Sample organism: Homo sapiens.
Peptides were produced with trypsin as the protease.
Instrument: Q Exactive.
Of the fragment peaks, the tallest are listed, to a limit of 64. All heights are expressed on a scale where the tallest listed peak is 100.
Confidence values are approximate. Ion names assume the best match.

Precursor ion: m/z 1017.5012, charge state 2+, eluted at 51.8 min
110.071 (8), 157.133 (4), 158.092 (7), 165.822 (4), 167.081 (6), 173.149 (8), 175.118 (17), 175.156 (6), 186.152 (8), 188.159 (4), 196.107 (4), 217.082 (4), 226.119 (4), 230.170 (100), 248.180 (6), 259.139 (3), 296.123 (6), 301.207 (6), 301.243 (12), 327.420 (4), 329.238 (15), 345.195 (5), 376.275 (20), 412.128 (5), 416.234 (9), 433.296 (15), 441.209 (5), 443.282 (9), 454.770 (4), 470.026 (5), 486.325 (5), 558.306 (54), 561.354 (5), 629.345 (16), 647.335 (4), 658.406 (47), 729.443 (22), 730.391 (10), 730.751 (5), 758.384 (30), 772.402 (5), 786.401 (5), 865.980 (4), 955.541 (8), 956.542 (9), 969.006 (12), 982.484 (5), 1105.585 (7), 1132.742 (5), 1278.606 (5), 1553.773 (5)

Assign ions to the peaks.
376.275 (y1 +K(+229.16)), 433.296 (y2 +G), 561.354 (y3 +Q), 658.406 (y4 +P), 729.443 (y5 +A), 955.541 (y7 +PE), 329.238 (b1 +(+229.16)-V), 443.282 (b2 +N), 558.306 (b3 +D), 629.345 (b4 +A), 758.384 (b5 +E), 1278.606 (b11-98), 301.243 (a1), 730.391 (a5), 226.119 (int(PQ)), 230.170 (cleaved tag), 956.542 (y7 13C)

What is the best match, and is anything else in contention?
(+229.16)-VNDAEPGS(+79.97)PEAPQGK(+229.16) (confidence 0.99)